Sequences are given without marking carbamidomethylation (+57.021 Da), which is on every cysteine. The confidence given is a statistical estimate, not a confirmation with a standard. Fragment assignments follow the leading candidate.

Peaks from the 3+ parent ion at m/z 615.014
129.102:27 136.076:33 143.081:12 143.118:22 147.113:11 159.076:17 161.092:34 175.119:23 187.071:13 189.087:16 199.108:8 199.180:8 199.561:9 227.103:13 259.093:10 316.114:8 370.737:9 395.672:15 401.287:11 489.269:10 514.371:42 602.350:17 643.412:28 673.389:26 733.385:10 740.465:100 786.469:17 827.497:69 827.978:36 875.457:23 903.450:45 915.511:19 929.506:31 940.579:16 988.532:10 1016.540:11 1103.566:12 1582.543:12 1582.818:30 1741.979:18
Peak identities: 175.119: y1+ +R; 401.287: y3+ +LI; 514.371: y4+ +I; 643.412: y5+ +E; 740.465: y6+ +P; 370.737: y6++; 827.497: y7+ +S; 940.579: y8+ +I; 827.978: y15++; 1741.979: y16+ +S; 189.087: b2+ +TS; 903.450: b9+; 1016.540: b10+ +I; 1103.566: b11+ +S; 161.092: a2+; 875.457: a9+; 199.108: internal-PE-CO; 227.103: internal-PE
Rank 1: TSSTSRPSVISPEILIR [confident, 99%]
Modifications: none
Elemental formula: C79H139N23O27
Calculated monoisotopic mass: 1842.0211 Da
Explained intensity: 59%
Cleavages seen: 9 of 16
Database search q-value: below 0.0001
Order not shown by the fragments: S3-V9
Looks chimeric with: DAEELALAAAEK (2+), giving 147.113: y1+; 187.071: b2+; 316.114: b3+; 489.269: y5+; 602.350: y6+; 673.389: y7+; 786.469: y8+; 915.511: y9+

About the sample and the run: Origin (species): Schistosoma mansoni. Sample conditions: material: esophageal fragment; time: adult, 45 days after mouse infection. Protein cleavage by trypsin.